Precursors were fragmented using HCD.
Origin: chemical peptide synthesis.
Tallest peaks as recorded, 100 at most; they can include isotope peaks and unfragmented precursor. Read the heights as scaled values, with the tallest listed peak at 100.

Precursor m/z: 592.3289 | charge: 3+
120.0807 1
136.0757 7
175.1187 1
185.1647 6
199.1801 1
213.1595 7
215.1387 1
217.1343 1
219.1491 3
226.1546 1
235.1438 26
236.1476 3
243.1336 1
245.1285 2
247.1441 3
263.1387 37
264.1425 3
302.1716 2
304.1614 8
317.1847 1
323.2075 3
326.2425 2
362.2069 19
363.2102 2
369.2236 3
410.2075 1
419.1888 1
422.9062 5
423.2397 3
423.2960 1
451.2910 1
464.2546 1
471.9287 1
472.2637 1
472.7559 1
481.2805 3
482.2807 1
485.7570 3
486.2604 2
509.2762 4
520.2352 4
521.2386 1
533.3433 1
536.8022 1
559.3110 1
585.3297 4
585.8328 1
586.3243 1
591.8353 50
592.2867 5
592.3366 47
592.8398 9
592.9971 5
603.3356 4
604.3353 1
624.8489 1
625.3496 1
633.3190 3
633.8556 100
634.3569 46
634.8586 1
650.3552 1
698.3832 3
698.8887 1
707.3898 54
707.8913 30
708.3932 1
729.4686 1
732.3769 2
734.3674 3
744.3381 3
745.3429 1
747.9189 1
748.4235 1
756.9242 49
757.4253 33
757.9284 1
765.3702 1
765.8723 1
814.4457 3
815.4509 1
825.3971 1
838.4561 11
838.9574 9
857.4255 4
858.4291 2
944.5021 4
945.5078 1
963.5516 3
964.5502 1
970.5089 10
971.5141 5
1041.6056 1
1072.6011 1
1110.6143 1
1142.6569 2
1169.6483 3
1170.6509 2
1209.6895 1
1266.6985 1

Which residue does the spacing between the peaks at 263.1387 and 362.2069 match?
Gap 99.0682: valine (V), residue mass 99.0684.

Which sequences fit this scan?
  VYVFPPKPITLTDER (99%)

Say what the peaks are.
120.0807,Imm-F
136.0757,Imm-Y
175.1187,y1
215.1387,int. IT
219.1491,int. VF-CO
226.1546,int. PK
235.1438,a2
236.1476,a2 isotope
245.1285,b2-H2O
247.1441,int. VF
263.1387,b2
264.1425,b2 isotope
304.1614,y2
323.2075,int. PPK
362.2069,b3
363.2102,b3 isotope
410.2075,int. YVF
419.1888,y3
471.9287,y12^3+
472.2637,y12^3+ isotope
472.7559,y8^2+
481.2805,a4
482.2807,a4 isotope
509.2762,b4
520.2352,y4
521.2386,y4 isotope
533.3433,int. PPKPI
536.8022,y9^2+
585.3297,y10^2+
585.8328,y10^2+ isotope
586.3243,parent-H2O^3+
624.8489,y11-H2O^2+
625.3496,y11-H2O^2+ isotope
633.3190,y5
633.8556,y11^2+
634.3569,y11^2+ isotope
634.8586,y11^2+ 2nd isotope
698.3832,y12-H2O^2+
698.8887,y12-H2O^2+ isotope
707.3898,y12^2+
707.8913,y12^2+ isotope
708.3932,y12^2+ 2nd isotope
734.3674,y6
747.9189,y13-H2O^2+
748.4235,y13-H2O^2+ isotope
756.9242,y13^2+
757.4253,y13^2+ isotope
757.9284,y13^2+ 2nd isotope
814.4457,b7-NH3
815.4509,b7-NH3 isotope
838.4561,y14^2+
838.9574,y14^2+ isotope
944.5021,y8
945.5078,y8 isotope
1041.6056,b9
1072.6011,y9
1142.6569,b10
1169.6483,y10
1170.6509,y10 isotope
1266.6985,y11